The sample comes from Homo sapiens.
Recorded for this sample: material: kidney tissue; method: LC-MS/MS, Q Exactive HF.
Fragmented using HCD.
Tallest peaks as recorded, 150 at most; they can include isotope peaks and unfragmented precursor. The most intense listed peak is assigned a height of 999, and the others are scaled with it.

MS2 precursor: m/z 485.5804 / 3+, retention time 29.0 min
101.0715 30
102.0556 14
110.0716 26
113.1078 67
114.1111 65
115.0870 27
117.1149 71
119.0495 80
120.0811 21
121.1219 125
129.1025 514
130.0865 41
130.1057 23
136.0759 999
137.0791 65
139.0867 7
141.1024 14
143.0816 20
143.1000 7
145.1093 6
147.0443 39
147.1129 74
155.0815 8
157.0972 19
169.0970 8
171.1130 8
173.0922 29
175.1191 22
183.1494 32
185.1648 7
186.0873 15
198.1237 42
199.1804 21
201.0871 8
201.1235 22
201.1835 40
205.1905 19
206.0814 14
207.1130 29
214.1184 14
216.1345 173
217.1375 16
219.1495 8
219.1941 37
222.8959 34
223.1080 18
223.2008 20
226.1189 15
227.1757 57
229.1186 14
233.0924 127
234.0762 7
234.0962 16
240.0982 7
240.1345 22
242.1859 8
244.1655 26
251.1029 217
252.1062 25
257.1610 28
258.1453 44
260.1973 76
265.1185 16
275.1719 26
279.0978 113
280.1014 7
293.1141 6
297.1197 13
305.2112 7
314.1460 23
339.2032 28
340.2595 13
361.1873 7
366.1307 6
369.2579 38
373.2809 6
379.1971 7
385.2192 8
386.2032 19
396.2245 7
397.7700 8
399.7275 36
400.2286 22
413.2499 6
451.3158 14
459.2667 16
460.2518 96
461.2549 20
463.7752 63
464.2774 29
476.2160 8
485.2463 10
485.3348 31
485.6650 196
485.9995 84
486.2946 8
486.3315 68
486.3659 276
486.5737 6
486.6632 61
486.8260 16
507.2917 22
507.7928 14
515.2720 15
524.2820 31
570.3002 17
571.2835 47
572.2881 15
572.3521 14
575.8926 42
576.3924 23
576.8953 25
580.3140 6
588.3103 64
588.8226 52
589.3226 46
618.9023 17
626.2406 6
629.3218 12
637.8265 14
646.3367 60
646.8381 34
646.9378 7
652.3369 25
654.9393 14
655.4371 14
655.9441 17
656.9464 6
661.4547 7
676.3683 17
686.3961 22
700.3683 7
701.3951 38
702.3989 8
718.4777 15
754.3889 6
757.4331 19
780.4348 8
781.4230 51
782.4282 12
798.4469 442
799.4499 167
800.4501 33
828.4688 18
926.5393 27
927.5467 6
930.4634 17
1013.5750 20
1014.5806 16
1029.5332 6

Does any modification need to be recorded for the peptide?
No, none to report.

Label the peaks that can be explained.
y1 = 147.1129, y2 = 275.1719, y4 = 460.2518, y5 = 588.3103, y6 = 701.3951, y7 = 798.4469, y7^2 = 399.7275, y8 = 926.5393, y8^2 = 463.7752, y9 = 1013.5750, y9^2 = 507.2917, y10^2 = 588.8226, y11^2 = 646.3367, b2 = 279.0978, y1-H2O = 129.1025, y1-NH3 = 130.0865, y2-H2O = 257.1610, y2-NH3 = 258.1453, y3-H2O = 385.2192, y3-NH3 = 386.2032, y5-NH3 = 571.2835, y7-NH3 = 781.4230, y10-NH3^2 = 580.3140, y11-NH3^2 = 637.8265, a2 = 251.1029, internal QG = 186.0873, internal SK-H2O = 198.1237, internal SK = 216.1345, internal QGQ = 314.1460, internal PIQ = 339.2032, internal YSK-H2O = 361.1873, internal DYS = 366.1307, internal YSK = 379.1971, internal PIQG = 396.2245, internal PIQGQ = 524.2820, imm. Q = 101.0715, imm. Y = 136.0759, y1-H2O 13C = 130.1057, imm. Y 13C = 137.0791, internal SK 13C = 217.1375, a2 13C = 252.1062, b2 13C = 280.1014, y7^2 13C = 400.2286, y4 13C = 461.2549, y8^2 13C = 464.2774, y9^2 13C = 507.7928, y5-NH3 13C = 572.2881, y10^2 13C = 589.3226, y11^2 13C = 646.8381, y6 13C = 702.3989, y7-NH3 13C = 782.4282, y7 13C = 799.4499, y7 13C2 = 800.4501, y8 13C = 927.5467, y9 13C = 1014.5806

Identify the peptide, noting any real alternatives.
YDYSKPIQGQQK (firm)

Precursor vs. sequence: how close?
The calculated value is m/z 485.5807, and the resulting error is -0.5 ppm.